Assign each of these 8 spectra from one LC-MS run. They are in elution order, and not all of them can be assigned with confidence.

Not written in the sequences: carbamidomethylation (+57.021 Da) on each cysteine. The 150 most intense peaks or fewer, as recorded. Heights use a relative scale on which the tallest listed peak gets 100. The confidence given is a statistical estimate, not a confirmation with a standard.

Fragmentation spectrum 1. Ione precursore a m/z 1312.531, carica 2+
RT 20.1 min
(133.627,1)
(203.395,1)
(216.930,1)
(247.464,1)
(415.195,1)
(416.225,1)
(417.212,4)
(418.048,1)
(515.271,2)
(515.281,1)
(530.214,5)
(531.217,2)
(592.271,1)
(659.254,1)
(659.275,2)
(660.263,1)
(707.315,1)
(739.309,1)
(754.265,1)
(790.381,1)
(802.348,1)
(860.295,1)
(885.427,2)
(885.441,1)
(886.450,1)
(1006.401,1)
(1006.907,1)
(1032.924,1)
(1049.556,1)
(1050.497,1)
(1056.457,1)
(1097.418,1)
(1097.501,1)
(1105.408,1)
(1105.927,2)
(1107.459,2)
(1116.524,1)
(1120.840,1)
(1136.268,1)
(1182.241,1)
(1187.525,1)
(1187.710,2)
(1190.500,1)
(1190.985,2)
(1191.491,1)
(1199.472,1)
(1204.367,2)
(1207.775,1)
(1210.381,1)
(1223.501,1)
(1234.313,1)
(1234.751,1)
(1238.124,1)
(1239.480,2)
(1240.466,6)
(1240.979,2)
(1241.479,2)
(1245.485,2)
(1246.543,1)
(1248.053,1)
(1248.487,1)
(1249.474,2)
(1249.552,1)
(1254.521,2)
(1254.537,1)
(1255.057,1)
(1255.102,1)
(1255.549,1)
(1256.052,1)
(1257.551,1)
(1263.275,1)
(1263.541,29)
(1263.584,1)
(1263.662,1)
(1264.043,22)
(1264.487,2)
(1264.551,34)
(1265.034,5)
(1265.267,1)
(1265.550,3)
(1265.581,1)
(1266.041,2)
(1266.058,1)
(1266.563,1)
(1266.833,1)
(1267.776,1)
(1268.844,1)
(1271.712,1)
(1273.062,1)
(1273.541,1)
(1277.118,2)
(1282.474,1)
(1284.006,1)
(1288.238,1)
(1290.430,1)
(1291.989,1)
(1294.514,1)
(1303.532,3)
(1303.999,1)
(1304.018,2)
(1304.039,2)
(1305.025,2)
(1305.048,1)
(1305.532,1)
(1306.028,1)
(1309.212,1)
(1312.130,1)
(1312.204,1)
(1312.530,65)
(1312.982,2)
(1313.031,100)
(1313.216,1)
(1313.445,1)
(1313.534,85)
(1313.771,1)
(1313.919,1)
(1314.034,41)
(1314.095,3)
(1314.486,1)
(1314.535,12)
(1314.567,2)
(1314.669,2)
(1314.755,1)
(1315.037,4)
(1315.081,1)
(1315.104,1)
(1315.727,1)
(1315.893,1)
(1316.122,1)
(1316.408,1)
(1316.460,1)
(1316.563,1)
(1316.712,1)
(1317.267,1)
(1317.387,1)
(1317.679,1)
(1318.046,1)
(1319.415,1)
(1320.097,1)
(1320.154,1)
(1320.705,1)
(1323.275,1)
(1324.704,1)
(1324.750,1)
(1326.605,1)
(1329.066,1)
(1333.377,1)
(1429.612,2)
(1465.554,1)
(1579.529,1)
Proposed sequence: REEDEPEERSGDET(+79.97)PGSEVPGDK, 65%; REEDEPEERS(+79.97)GDETPGSEVPGDK, 20%
Fragment ions for the first candidate: 415.195 = b3, 515.281 = y5, 530.214 = b4, 531.217 = b4 isotope, 659.254 = b5, 885.427 = y9, 1006.401 = b18-98^2+, 1056.457 = y20-98^2+, 1097.501 = y11-98, 1190.500 = b22-98^2+, 1239.480 = b22^2+, 1257.551 = b10, 1263.541 = prec-98^2+, 1264.043 = prec-98^2+ isotope, 1264.551 = prec-98^2+ 2nd isotope, 1303.532 = prec-18^2+, 1304.018 = prec-17^2+, 1304.039 = prec-18^2+ isotope, 1312.530 = prec^2+, 1313.031 = prec^2+ isotope, 1313.534 = prec^2+ 2nd isotope, 1314.034 = prec^2+ 3rd isotope, 1314.567 = b11

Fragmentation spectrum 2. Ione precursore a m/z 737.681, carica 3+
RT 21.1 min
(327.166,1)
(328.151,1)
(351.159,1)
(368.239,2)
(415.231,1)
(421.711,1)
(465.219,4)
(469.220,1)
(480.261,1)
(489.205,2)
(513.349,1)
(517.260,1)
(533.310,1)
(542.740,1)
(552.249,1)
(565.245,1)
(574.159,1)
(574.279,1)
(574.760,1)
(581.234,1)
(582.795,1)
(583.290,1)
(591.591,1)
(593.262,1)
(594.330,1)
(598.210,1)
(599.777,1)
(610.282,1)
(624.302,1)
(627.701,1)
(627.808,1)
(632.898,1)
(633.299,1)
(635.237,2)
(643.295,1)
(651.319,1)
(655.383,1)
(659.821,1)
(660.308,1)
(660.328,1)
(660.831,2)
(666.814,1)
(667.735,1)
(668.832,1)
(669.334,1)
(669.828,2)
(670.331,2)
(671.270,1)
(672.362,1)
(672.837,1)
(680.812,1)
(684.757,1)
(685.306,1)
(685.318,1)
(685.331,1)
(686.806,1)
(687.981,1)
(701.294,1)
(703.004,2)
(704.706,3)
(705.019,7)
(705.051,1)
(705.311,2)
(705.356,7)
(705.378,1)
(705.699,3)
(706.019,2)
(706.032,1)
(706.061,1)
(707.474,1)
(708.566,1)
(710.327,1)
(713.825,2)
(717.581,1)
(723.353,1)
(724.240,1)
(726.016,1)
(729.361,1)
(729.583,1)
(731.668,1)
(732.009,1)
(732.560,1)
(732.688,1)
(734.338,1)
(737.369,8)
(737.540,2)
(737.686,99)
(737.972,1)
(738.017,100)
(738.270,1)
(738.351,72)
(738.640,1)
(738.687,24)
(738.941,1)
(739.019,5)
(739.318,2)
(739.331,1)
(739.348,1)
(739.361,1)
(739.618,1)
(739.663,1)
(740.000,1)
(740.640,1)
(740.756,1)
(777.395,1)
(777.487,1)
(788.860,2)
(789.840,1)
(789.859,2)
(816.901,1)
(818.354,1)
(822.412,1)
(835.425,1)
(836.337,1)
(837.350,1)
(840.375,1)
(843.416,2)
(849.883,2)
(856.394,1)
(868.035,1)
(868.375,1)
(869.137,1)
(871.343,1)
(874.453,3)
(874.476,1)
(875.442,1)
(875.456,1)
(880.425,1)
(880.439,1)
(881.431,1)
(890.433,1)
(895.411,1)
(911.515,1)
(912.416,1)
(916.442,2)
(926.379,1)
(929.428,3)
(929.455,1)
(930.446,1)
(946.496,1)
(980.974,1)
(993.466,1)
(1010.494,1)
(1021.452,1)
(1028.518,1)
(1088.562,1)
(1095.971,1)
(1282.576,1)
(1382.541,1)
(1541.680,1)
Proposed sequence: RKT(+79.97)DTVVESSVSGDHSGTLR, 50%; RKTDT(+79.97)VVESSVSGDHSGTLR, 25%; RKTDTVVES(+79.97)SVSGDHSGTLR, 5%
Fragment ions for the first candidate: 327.166 = y6-17^2+, 368.239 = b3-98, 421.711 = y8^2+, 465.219 = y9^2+, 533.310 = y5, 581.234 = b4, 633.299 = b11-17^2+, 685.318 = b12^2+, 705.019 = prec-98^3+, 705.311 = b13-17^2+, 705.356 = prec-98^3+ isotope, 713.825 = b13^2+, 731.668 = prec-18^3+, 732.009 = prec-17^3+, 737.686 = prec^3+, 738.017 = prec^3+ isotope, 738.351 = prec^3+ 2nd isotope, 738.687 = prec^3+ 3rd isotope, 880.425 = b7, 881.431 = b7 isotope, 912.416 = y9-17, 929.428 = y9, 1010.494 = y10-18, 1028.518 = y10, 1282.576 = b11, 1541.680 = b14

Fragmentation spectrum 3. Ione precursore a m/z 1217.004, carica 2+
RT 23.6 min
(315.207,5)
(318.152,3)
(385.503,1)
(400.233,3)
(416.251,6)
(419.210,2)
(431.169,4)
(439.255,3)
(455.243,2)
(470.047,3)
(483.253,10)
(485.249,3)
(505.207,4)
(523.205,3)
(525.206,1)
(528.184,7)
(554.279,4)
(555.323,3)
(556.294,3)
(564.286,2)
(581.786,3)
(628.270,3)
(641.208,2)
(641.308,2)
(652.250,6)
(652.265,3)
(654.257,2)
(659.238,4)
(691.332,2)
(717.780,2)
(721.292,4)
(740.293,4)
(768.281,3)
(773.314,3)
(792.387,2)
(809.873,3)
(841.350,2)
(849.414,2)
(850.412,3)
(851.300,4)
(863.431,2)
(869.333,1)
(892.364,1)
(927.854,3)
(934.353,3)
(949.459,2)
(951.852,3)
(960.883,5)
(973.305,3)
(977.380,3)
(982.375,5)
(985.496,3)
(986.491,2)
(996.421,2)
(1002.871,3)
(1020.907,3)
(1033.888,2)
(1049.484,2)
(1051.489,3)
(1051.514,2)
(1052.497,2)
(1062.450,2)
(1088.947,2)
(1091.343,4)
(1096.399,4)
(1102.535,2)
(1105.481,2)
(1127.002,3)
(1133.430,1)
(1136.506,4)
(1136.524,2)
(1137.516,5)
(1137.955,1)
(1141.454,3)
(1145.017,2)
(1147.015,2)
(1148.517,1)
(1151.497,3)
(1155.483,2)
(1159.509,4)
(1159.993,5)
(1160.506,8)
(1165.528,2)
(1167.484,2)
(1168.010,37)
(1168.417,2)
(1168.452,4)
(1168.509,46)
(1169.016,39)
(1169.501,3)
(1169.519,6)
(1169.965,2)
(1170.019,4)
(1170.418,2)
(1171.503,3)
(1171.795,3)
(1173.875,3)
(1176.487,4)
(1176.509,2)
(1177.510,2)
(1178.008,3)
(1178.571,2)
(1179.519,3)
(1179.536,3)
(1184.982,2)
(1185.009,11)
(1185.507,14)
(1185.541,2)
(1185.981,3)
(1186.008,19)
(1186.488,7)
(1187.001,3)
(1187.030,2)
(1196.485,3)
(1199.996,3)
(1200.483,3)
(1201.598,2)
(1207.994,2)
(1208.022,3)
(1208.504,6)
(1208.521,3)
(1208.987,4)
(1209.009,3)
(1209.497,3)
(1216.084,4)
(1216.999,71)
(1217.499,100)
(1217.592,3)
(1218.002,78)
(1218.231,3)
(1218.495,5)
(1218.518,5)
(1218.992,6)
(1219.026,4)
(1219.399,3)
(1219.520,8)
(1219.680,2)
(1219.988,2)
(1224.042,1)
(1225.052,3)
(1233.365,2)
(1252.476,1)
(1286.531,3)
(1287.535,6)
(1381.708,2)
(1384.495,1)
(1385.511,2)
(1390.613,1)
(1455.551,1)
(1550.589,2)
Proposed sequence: RAS(+79.97)WASENGETDAEGTQM(+15.99)TPAK, 95%
Explained intensity: 61%
Fragment ions: 315.207 = y3, 416.251 = y4, 483.253 = b4-98, 554.279 = b5-98, 641.308 = b6-98, 652.265 = b5, 691.332 = y6, 721.292 = b6-18, 792.387 = y7, 849.414 = y8, 851.300 = b7-17, 982.375 = b8, 985.496 = y10-64, 986.491 = y10-64 isotope, 1049.484 = y10, 1168.010 = prec-98^2+, 1168.452 = b10, 1168.509 = prec-98^2+ isotope, 1169.016 = prec-98^2+ 2nd isotope, 1169.519 = prec-98^2+ 3rd isotope, 1171.503 = b11-98, 1185.009 = prec-64^2+, 1185.507 = prec-64^2+ isotope, 1186.008 = prec-64^2+ 2nd isotope, 1208.022 = prec-18^2+, 1208.504 = prec-17^2+, 1208.521 = prec-18^2+ isotope, 1209.009 = prec-17^2+ isotope, 1216.999 = prec^2+, 1217.499 = prec^2+ isotope, 1218.002 = prec^2+ 2nd isotope, 1218.495 = prec^2+ 3rd isotope, 1252.476 = b11-17, 1286.531 = b12-98, 1384.495 = b12, 1455.551 = b13

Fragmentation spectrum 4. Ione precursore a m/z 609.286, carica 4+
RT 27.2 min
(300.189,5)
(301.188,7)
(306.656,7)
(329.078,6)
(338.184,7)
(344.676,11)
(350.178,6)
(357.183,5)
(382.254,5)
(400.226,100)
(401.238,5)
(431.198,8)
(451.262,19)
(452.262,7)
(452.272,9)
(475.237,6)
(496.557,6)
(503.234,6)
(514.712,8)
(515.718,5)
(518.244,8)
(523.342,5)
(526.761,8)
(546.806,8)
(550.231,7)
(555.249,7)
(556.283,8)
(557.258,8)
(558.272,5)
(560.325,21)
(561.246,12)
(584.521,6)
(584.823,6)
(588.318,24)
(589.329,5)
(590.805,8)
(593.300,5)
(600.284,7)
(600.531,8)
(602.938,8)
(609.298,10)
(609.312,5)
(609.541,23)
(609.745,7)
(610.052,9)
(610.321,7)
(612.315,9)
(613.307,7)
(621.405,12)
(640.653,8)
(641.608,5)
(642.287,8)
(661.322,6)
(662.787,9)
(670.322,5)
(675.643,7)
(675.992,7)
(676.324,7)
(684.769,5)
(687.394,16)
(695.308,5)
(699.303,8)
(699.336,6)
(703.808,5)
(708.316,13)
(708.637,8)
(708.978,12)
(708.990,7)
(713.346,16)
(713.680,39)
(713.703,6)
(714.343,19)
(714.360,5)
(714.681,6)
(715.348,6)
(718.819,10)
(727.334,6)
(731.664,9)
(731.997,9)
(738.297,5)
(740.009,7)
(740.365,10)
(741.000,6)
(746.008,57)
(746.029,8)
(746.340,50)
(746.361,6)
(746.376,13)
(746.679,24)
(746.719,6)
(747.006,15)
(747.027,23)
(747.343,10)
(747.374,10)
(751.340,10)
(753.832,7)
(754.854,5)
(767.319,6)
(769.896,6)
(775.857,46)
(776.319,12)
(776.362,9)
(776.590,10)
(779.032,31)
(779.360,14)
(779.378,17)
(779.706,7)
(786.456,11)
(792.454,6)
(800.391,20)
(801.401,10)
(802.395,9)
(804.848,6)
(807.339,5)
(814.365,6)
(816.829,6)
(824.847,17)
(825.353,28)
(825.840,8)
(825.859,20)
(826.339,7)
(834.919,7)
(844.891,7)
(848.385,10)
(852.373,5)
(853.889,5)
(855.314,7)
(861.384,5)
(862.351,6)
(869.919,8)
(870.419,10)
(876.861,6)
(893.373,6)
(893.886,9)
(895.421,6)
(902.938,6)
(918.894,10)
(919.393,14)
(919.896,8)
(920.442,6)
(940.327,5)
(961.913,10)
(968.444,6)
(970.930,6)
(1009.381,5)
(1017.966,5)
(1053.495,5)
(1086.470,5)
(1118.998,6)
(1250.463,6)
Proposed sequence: VVLSLHHPPDRTS(+79.97)DSTPDPQR, 65%; VVLSLHHPPDRT(+79.97)SDSTPDPQR, 30%; VVLSLHHPPDRTSDS(+79.97)TPDPQR, 5%
Fragment ions for the first candidate: 300.189 = internal-VLS, 306.656 = y5^2+, 357.183 = y6^2+, 400.226 = y3, 451.262 = internal-LSLH, 452.262 = internal-LSLH isotope, 475.237 = internal-SLHH, 550.231 = y14^3+, 584.521 = y20^4+, 612.315 = y5, 641.608 = y16^3+, 708.316 = y18^3+, 713.346 = y6, 727.334 = y13-98^2+, 746.008 = y19^3+, 746.340 = y19^3+ isotope, 746.679 = y19^3+ 2nd isotope, 767.319 = y13-18^2+, 775.857 = y14-98^2+, 776.319 = y13^2+, 776.362 = y14-98^2+ isotope, 779.032 = y20^3+, 779.360 = y20^3+ isotope, 786.456 = b7, 800.391 = y7, 801.401 = y7 isotope, 824.847 = y14^2+, 825.353 = y14^2+ isotope, 825.859 = y14^2+ 2nd isotope, 861.384 = b15^2+, 893.373 = y15^2+, 902.938 = b16-18^2+, 961.913 = y16^2+, 1017.966 = b18^2+

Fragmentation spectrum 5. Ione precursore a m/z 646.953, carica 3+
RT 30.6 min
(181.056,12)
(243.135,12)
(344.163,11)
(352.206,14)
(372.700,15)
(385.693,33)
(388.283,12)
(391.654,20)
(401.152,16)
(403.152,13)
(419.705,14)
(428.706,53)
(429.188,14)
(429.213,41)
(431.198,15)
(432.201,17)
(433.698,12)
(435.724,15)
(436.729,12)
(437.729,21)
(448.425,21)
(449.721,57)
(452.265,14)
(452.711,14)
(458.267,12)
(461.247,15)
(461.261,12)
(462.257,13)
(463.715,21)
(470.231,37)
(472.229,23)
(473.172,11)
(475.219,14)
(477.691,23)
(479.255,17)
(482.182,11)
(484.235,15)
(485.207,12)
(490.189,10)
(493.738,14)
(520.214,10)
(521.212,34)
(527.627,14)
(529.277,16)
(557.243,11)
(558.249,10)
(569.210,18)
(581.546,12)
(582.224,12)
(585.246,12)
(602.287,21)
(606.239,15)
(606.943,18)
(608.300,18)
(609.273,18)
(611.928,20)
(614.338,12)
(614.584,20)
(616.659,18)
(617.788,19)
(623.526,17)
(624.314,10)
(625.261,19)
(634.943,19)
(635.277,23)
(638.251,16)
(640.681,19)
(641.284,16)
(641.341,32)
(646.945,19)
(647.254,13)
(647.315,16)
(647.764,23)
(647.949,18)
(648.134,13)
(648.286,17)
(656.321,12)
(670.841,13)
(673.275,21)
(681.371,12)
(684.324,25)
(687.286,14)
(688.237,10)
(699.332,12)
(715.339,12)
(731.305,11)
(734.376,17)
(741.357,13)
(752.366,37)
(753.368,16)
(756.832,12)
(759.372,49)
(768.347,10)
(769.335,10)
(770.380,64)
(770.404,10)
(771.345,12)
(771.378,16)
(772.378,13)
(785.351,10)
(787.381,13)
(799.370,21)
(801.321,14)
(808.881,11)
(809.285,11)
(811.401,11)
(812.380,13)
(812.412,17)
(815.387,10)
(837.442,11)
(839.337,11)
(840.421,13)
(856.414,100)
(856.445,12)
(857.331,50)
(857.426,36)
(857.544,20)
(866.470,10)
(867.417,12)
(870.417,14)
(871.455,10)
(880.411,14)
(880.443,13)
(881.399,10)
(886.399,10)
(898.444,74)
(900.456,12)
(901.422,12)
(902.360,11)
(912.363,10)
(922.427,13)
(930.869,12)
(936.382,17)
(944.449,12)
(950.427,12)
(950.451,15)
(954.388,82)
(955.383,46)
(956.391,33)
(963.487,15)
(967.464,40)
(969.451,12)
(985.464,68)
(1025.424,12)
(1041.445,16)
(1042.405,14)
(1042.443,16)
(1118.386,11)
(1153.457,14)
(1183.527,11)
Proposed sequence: ELVHYQQSPGEDT(+79.97)SLR, 60%; ELVHYQQSPGEDTS(+79.97)LR, 30%
Fragment ions for the first candidate: 243.135 = b2, 385.693 = b6^2+, 391.654 = y6-18^2+, 428.706 = y8-98^2+, 429.188 = internal-HYQ, 449.721 = b7^2+, 458.267 = y4-98, 461.247 = b4-18, 472.229 = y9-98^2+, 477.691 = y8^2+, 479.255 = b4, 484.235 = b8-18^2+, 521.212 = y9^2+, 557.243 = internal-HYQQ, 585.246 = y10^2+, 624.314 = b5-18, 641.284 = prec-17^3+, 752.366 = b6-18, 753.368 = b6-18 isotope, 759.372 = y7-98, 770.380 = b6, 771.378 = b6 isotope, 772.378 = b6 2nd isotope, 839.337 = y7-18, 856.414 = y8-98, 857.331 = y7, 880.443 = b7-18, 881.399 = b7-17, 898.444 = b7, 936.382 = y8-18, 954.388 = y8, 955.383 = y8 isotope, 956.391 = y8 2nd isotope, 967.464 = b8-18, 985.464 = b8, 1041.445 = y9, 1042.443 = y9 isotope

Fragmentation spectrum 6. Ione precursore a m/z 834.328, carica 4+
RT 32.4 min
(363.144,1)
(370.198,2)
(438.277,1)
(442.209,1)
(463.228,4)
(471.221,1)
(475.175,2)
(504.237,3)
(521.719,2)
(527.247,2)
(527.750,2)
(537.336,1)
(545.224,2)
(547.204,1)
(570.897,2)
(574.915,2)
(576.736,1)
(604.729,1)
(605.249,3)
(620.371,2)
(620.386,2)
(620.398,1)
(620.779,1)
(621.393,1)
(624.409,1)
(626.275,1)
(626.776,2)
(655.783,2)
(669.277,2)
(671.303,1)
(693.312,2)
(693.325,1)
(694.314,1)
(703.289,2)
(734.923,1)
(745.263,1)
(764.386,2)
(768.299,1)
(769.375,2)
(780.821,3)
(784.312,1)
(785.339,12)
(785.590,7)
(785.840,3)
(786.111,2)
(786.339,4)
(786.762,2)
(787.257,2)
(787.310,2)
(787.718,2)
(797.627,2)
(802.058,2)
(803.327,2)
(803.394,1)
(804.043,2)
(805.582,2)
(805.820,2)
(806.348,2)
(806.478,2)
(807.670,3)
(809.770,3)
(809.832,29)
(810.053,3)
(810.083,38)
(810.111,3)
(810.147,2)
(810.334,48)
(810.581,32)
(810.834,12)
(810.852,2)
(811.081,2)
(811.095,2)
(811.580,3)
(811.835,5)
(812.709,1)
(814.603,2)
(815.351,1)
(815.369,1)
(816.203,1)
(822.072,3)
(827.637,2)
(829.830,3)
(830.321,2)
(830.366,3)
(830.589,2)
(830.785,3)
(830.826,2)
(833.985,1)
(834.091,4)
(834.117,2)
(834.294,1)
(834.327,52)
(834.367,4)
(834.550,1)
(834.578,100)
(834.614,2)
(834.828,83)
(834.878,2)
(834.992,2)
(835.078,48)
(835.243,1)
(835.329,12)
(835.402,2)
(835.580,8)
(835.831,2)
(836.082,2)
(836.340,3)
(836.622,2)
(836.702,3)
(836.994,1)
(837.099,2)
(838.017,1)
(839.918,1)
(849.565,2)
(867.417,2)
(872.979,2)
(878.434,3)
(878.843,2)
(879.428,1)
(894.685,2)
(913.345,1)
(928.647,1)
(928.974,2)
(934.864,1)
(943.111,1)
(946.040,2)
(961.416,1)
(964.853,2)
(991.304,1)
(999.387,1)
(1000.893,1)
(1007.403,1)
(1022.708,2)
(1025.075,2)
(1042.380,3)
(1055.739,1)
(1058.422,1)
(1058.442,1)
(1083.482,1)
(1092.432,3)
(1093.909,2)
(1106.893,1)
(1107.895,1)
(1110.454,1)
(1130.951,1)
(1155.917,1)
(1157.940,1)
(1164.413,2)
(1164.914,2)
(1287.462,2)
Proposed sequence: RLPALS(+79.97)HS(+79.97)EGEEDEDEEEDEGKGWSSEK, 90%
Explained intensity: 65%
Fragment ions: 438.277 = b4, 504.237 = y9^2+, 527.247 = b9-98^2+, 527.750 = b9-98^2+ isotope, 620.386 = b6-98, 621.393 = b6-98 isotope, 626.275 = y11^2+, 626.776 = y11^2+ isotope, 669.277 = b11^2+, 693.312 = y6, 694.314 = y6 isotope, 803.394 = y7-18, 809.832 = prec-98^4+, 810.083 = prec-98^4+ isotope, 810.334 = prec-98^4+ 2nd isotope, 810.581 = prec-98^4+ 3rd isotope, 829.830 = prec-18^4+, 834.327 = prec^4+, 834.578 = prec^4+ isotope, 834.828 = prec^4+ 2nd isotope, 835.078 = prec^4+ 3rd isotope, 872.979 = y22^3+, 878.434 = y8, 913.345 = b15^2+, 928.647 = y23^3+, 928.974 = y23^3+ isotope, 934.864 = y16^2+, 999.387 = y17^2+, 1042.380 = b17^2+, 1092.432 = y19^2+, 1106.893 = b18^2+, 1155.917 = b19-17^2+, 1164.413 = b19^2+, 1164.914 = b19^2+ isotope

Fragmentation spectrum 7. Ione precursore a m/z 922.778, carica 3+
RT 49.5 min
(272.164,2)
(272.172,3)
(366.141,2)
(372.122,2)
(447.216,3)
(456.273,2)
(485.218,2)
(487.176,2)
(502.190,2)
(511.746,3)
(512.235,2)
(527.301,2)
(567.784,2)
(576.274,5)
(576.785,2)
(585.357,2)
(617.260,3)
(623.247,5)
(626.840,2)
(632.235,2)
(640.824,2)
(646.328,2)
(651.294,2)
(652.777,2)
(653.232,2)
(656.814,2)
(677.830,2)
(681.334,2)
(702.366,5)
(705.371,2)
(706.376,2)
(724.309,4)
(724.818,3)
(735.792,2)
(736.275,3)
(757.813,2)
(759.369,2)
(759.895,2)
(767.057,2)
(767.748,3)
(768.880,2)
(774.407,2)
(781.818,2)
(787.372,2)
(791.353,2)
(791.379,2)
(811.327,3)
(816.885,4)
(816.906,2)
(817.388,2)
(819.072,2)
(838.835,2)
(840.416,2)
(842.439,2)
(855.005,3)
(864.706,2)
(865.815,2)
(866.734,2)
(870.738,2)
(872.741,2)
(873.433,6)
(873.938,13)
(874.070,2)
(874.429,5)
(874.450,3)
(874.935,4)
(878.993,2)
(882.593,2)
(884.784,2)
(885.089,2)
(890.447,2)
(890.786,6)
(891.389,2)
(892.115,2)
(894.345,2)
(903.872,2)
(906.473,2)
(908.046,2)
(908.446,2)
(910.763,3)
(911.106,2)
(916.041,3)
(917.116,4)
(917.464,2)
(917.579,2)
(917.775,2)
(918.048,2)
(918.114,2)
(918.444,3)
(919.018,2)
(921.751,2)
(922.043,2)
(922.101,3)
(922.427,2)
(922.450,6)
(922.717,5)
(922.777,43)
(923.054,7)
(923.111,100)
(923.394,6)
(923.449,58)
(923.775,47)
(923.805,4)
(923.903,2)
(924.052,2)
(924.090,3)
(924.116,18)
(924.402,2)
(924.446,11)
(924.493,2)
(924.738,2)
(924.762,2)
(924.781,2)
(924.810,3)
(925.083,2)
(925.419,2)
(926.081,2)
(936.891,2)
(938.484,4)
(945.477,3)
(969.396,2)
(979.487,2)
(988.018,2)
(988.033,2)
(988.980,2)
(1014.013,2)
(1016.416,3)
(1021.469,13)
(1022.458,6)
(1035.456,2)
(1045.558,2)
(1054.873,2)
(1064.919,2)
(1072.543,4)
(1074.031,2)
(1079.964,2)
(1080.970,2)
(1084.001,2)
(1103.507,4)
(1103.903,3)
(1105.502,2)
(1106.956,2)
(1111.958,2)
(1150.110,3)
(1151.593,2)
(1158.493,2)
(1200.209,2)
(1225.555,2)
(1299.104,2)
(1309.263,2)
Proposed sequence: LGTLAQLHASHCLDDLPLSTPSS(+79.97)PR, 85%; LGTLAQLHASHCLDDLPLSTPS(+79.97)SPR, 5%
Explained intensity: 47%
Fragment ions for the first candidate: 272.164 = b3, 272.172 = y2, 456.273 = b5, 567.784 = y10^2+, 623.247 = y5, 724.309 = y6, 759.369 = b14^2+, 811.327 = y7, 816.885 = b15^2+, 817.388 = b15^2+ isotope, 873.433 = b16^2+, 885.089 = y24^3+, 917.116 = prec-17^3+, 922.777 = prec^3+, 923.111 = prec^3+ isotope, 923.449 = prec^3+ 2nd isotope, 923.775 = prec^3+ 3rd isotope, 1021.469 = y9, 1035.456 = y18^2+, 1072.543 = b20^2+, 1151.593 = y11-98

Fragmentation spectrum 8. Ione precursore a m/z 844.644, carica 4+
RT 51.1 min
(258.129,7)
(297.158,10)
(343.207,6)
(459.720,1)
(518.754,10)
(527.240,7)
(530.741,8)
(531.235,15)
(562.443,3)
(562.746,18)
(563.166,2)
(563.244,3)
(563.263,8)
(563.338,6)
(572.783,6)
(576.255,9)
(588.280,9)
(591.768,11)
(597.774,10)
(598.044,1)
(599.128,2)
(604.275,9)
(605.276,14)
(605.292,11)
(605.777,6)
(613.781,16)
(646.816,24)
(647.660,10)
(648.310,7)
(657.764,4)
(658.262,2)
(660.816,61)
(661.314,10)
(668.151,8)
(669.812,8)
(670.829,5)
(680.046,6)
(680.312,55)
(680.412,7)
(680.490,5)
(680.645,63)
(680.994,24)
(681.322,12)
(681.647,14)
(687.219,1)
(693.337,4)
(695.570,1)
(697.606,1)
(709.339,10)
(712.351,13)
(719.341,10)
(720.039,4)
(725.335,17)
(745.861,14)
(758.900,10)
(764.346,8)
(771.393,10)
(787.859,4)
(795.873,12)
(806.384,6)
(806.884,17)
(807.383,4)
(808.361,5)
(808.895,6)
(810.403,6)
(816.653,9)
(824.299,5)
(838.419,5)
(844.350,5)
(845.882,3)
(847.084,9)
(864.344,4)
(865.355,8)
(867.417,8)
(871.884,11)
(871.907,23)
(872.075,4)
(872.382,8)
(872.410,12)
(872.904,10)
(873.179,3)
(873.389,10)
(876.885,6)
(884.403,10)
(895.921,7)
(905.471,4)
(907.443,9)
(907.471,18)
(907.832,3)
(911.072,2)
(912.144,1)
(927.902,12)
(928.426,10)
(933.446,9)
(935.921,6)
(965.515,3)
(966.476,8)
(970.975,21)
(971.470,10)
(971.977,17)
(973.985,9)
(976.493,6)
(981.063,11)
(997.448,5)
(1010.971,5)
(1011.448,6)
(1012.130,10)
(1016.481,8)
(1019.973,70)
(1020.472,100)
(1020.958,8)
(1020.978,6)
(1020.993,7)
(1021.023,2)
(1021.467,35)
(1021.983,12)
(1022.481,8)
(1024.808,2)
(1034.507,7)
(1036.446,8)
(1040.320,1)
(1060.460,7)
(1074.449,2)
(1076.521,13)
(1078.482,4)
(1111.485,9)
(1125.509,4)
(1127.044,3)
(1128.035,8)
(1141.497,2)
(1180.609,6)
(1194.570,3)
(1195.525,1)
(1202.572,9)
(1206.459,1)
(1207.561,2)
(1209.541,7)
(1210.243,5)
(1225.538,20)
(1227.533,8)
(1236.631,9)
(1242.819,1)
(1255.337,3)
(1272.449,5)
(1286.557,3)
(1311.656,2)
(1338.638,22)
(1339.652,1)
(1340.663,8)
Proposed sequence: FPVPHNGSSEATLPAQMSTLHVS(+79.97)PPPSADPAR, 85%
Explained intensity: 40%
Fragment ions: 297.158 = internal-PAQ, 343.207 = y3, 604.275 = b12-17^2+, 660.816 = b13-17^2+, 661.314 = b13-17^2+ isotope, 680.312 = y19^3+, 680.645 = y19^3+ isotope, 709.339 = b14-17^2+, 712.351 = y13^2+, 806.384 = y15^2+, 808.895 = b16-17^2+, 810.403 = y8, 871.907 = y16^2+, 872.410 = y16^2+ isotope, 872.904 = y16^2+ 2nd isotope, 907.471 = y9, 933.446 = y27^3+, 935.921 = y17^2+, 970.975 = y19-98^2+, 971.470 = y19-98^2+ isotope, 971.977 = y19-98^2+ 2nd isotope, 976.493 = y10-98, 1010.971 = y19-18^2+, 1011.448 = y19-17^2+, 1019.973 = y19^2+, 1020.472 = y19^2+ isotope, 1020.978 = y19^2+ 2nd isotope, 1074.449 = y10, 1076.521 = y20^2+, 1127.044 = y21^2+, 1207.561 = b12-17

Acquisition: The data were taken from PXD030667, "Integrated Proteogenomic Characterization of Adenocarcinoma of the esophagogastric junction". Sample source (organism): Homo sapiens. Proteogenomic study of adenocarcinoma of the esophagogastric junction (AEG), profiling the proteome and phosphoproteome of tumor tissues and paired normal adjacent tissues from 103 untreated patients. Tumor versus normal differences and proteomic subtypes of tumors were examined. The enzyme used for digestion was trypsin. Spectra were acquired on autoflex.